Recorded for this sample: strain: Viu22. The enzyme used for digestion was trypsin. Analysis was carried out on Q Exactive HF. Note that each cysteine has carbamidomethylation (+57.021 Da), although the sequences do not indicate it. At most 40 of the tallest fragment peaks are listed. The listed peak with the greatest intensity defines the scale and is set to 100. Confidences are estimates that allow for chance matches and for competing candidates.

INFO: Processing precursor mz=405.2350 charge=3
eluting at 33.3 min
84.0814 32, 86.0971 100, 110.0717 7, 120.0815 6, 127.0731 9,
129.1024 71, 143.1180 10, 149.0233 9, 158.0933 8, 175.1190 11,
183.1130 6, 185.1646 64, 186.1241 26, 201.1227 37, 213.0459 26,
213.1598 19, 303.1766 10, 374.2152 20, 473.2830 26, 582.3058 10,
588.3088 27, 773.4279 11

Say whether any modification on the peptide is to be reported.
No modification to report.

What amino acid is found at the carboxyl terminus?
R, arginine.

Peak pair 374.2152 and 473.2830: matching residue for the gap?
The gap is 99.0678, which matches valine (V), residue mass 99.0684.

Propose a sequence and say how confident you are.
LVEVGKDVAAGR - very strong, 99%

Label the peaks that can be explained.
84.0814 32 immonium K-NH3, 86.0971 100 immonium L/I, 110.0717 7 unknown, 120.0815 6 unknown, 127.0731 9 unknown,
129.1024 71 unknown, 143.1180 10 unknown, 149.0233 9 unknown, 158.0933 8 y1-NH3, 175.1190 11 y1,
183.1130 6 unknown, 185.1646 64 a2, 186.1241 26 internal GK, 201.1227 37 unknown, 213.0459 26 unknown,
213.1598 19 b2, 303.1766 10 y3, 374.2152 20 y4, 473.2830 26 y5, 582.3058 10 unknown,
588.3088 27 y6, 773.4279 11 y8

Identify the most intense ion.
Peak m/z 86.0971 -> immonium L/I: the immonium ion of leucine or isoleucine.